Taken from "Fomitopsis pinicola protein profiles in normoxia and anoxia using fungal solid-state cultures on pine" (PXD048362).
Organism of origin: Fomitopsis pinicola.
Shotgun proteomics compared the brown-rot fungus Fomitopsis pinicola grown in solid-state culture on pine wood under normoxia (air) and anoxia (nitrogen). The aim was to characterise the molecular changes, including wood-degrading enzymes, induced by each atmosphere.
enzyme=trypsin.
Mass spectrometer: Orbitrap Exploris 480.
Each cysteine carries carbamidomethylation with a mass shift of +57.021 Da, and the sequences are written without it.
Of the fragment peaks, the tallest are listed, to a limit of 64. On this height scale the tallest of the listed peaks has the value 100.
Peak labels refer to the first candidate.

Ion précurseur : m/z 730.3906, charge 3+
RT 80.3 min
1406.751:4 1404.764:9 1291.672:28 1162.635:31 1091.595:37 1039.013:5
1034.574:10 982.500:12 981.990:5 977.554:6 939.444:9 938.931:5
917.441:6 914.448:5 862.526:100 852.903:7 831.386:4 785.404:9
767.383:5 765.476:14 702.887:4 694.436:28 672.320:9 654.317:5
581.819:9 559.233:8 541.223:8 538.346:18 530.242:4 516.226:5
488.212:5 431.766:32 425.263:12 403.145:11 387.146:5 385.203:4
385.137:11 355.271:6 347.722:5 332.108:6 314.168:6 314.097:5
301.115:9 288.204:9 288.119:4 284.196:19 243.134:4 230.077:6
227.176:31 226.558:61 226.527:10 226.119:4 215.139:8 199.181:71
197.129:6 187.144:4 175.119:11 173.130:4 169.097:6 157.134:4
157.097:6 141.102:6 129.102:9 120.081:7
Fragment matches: 129.102: internal-GV-CO, 141.102: internal-PA-CO, 157.097: internal-GV, 169.097: internal-PA, 175.119: y1, 199.181: a2, 215.139: internal-IE-CO, 226.119: internal-PAG, 227.176: b2, 230.077: internal-GGD, 243.134: internal-IE, 284.196: b3, 288.119: internal-DTA, 288.204: y2, 301.115: internal-AGGD, 314.097: internal-DDT-H2O, 332.108: internal-DDT, 347.722: y6++, 403.145: internal-DDTA, 425.263: y3, 431.766: y8++, 538.346: y4, 581.819: y12++, 694.436: y6, 702.887: y14++, 765.476: y7, 785.404: b8, 862.526: y8, 977.554: y9, 981.990: y20++, 1034.574: y10, 1091.595: y11, 1162.635: y12, 1291.672: y13, 1404.764: y14
Sequences that fit: {"LLGVDDTAIEAGGDPAGVLHIR": "very strong"}
Chemical formula: C95H157N27O32; Calculated monoisotopic mass: 2188.1488 Da; Precursor error: +0.5 ppm; Backbone bonds with an ion: 15 of 21; Protein match: AMP-dependent synthetase/ligase domain-containing protein (FOMPIDRAFT_1023925, S8FPD4); Residues: 513-534; Neutral mass: 2188.150 Da; Residues whose order the peaks leave open: V4-A8, G17-V18